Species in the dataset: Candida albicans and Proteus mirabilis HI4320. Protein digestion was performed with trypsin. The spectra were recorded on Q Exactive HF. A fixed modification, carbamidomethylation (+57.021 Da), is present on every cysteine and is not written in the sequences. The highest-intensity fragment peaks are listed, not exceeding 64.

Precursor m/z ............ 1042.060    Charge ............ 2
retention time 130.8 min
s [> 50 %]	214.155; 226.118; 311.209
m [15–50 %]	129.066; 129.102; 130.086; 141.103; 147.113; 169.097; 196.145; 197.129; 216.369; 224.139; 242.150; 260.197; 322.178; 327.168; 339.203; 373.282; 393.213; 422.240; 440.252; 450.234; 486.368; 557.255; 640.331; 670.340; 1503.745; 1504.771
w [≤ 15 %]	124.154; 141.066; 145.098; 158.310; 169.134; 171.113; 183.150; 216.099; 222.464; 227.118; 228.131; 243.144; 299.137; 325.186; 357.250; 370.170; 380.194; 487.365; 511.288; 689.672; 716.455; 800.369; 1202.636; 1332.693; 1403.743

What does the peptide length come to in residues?
Length: 19 residues.

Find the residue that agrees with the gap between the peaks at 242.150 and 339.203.
For a gap of 97.053, the match is proline (P), with residue mass 97.053.

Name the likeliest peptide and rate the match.
#1 QLPAGITAECPTQTEILLK - 99%

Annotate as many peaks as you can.
internal PAG = 226.118, a3 = 311.209, a2 = 214.155, b3 = 339.203, internal PA = 169.097, y1 = 147.113, y2 = 260.197, b5-NH3 = 450.234, internal PA-CO = 141.103, internal PTQ = 327.168, internal PTQTEI = 670.340, internal PTQTE = 557.255, y3 = 373.282, internal PAGIT = 440.252, b3-NH3 = 322.178, b4-NH3 = 393.213, b2-H2O = 224.139, b2 = 242.150, internal AG = 129.066, y1-H2O = 129.102, y4 = 486.368, y1-NH3 = 130.086, y6 = 716.455, y10 = 1202.636, internal GI = 171.113, internal PAGITA = 511.288

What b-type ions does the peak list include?
b2 and b3.

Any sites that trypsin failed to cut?
Zero missed sites.